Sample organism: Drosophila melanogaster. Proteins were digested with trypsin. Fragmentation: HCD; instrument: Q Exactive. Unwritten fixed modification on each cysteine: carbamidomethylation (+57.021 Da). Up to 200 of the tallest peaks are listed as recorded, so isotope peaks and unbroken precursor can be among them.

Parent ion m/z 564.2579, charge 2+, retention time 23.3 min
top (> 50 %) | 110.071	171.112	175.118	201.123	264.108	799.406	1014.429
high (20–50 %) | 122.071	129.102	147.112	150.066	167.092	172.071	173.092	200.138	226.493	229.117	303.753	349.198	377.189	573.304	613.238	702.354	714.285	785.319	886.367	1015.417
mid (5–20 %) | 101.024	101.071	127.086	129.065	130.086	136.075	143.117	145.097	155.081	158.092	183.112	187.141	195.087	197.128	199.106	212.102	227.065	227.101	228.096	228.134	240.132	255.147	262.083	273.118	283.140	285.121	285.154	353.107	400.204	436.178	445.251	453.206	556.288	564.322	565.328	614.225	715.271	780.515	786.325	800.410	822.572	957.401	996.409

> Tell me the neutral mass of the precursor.
It is 1126.501 Da, since (m/z − 1.00728) × 2 gives that value.

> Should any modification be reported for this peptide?
No, none.

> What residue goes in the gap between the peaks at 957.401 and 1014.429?
The step is 57.028; glycine (G) has residue mass 57.021 and matches it.

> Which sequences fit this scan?
IGATATCYDR (confidence 90%)

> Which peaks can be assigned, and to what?
175.118 (y1), 453.206 (y3), 613.238 (y4), 714.285 (y5), 785.319 (y6), 886.367 (y7), 957.401 (y8), 1014.429 (y9), 171.112 (b2), 158.092 (y1-NH3), 273.118 (y2-NH3), 436.178 (y3-NH3), 996.409 (y9-H2O), 143.117 (a2), 136.075 (immonium Y), 786.325 (y6 iso1)